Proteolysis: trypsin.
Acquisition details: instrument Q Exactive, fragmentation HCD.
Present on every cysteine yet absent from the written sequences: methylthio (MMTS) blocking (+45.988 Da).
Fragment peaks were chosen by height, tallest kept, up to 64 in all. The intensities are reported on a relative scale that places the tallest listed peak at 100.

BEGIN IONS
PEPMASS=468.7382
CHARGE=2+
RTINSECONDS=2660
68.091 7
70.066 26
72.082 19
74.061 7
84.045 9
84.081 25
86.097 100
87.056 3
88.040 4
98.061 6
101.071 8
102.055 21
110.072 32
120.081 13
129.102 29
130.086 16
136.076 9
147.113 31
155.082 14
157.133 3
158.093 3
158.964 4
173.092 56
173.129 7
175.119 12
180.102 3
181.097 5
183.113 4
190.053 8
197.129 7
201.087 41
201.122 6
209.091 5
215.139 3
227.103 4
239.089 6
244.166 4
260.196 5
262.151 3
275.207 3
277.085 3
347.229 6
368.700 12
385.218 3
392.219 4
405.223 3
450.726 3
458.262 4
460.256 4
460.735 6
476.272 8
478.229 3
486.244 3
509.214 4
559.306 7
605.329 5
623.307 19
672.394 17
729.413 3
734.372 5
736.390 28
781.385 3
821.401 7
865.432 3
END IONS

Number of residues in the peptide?
8 amino acid residues.

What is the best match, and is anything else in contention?
AEIM[+15.9949]ESIK
Est. probability: 99%

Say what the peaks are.
ion	m/z
y1	147.113
y2	260.196
y3	347.229
y4	476.272
y5	623.307
y6	736.390
y6²⁺	368.700
y7	865.432
b2	201.087
y1-H2O	129.102
y1-NH3	130.086
y4-H2O	458.262
y5-CH4SO	559.306
y6-CH4SO	672.394
a2	173.092
int(SI-CO)	173.129
int(SI-H2O)	183.113
int(SI)	201.122
int(M[+15.9949]E)	277.085
imm(E-H2O)	84.045
imm(K-NH3)	84.081
imm(L/I)	86.097
imm(E)	102.055